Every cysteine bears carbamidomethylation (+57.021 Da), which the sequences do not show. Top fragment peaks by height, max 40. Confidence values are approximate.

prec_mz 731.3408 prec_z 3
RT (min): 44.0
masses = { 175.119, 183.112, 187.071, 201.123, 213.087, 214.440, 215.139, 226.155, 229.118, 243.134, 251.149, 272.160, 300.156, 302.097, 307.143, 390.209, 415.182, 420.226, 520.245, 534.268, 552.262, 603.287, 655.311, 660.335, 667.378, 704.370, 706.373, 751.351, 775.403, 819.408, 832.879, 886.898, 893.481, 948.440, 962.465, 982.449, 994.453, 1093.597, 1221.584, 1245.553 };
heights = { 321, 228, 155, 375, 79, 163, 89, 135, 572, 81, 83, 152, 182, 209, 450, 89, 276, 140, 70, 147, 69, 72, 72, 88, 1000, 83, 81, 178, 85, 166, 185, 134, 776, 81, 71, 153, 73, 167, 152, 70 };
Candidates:
* LDADLYKQCHEDAVNLCK: 0.99
Mods: only the fixed ones
Calculated mass: 2191.0038 Da
Precursor error: -1.5 ppm
Bonds covered: 12 of 17
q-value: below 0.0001
Neutral mass: 2191.001 Da
Stretches of unproven order: L1-D2, K7-Q8, C9-H10, A13-V14, C17-K18
What each peak is: {"187.071": "internal DA", "201.123": "a2", "229.118": "b2", "272.160": "a3", "300.156": "b3", "302.097": "internal DAD", "307.143": "y2", "415.182": "b4", "420.226": "y3", "534.268": "y4", "704.370": "y6", "751.351": "y12++", "819.408": "y7", "832.879": "y13++", "886.898": "b15++", "948.440": "y8", "982.449": "y16++", "1245.553": "y10"}

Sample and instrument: Species: Dreissena polymorpha. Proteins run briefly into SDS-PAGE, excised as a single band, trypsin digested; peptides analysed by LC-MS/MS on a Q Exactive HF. Peptides were produced with trypsin as the protease.